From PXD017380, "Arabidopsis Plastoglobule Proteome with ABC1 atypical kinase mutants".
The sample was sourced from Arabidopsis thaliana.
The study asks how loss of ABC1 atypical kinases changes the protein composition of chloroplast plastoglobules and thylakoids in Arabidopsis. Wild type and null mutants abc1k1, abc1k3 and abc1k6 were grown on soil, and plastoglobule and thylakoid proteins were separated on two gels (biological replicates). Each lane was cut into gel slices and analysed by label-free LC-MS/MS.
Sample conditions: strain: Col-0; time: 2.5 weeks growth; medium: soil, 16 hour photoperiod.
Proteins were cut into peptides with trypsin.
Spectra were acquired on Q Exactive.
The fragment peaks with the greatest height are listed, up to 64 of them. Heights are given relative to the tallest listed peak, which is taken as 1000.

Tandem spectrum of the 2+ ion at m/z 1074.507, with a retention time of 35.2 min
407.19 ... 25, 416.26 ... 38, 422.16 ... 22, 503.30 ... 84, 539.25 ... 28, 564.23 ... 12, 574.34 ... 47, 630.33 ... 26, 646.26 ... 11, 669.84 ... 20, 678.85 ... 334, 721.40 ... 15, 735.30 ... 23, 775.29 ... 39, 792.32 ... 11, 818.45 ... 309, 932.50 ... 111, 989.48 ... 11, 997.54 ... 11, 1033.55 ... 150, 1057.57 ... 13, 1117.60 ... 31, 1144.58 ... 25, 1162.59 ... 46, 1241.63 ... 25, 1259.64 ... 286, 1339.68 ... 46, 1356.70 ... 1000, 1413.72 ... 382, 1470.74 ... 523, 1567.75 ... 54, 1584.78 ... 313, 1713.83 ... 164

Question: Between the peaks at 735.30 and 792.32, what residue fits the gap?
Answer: The gap comes to 57.02. The residue that fits is glycine (G), residue mass 57.02.

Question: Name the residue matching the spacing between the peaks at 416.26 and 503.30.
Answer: For a gap of 87.04, the match is serine (S), with residue mass 87.03.

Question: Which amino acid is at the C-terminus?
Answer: Arginine [R].

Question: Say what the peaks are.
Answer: 416.26 (y4), 503.30 (y5 +S), 574.34 (y6 +A), 721.40 (y7 +F), 818.45 (y8 +P), 932.50 (y9 +N), 1033.55 (y10 +T), 1162.59 (y11 +E), 1259.64 (y12 +P), 630.33 (y12++), 1356.70 (y13 +P), 678.85 (y13++), 1413.72 (y14 +G), 1470.74 (y15 +G), 1584.78 (y16 +N), 1713.83 (y17 +E), 564.23 (b5), 735.30 (b7 +NG), 792.32 (b8 +G), 1144.58 (y11-H2O), 1241.63 (y12-H2O), 1339.68 (y13-NH3), 669.84 (y13-H2O++), 1567.75 (y16-NH3), 775.29 (b8-NH3), 422.16 (internal YEE), 539.25 (internal PPETN)

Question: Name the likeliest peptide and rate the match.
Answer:
- AAYEENGGPPETNPFASGAIR [near certain]

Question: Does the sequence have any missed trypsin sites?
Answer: No missed cleavages.

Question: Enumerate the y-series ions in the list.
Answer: y4, y5, y6, y7, y8, y9, y10, y11, y12, y13, y14, y15, y16 and y17.

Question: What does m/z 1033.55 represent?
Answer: m/z 1033.55: y10, the last 10 residues (TNPFASGAIR), charge 1+.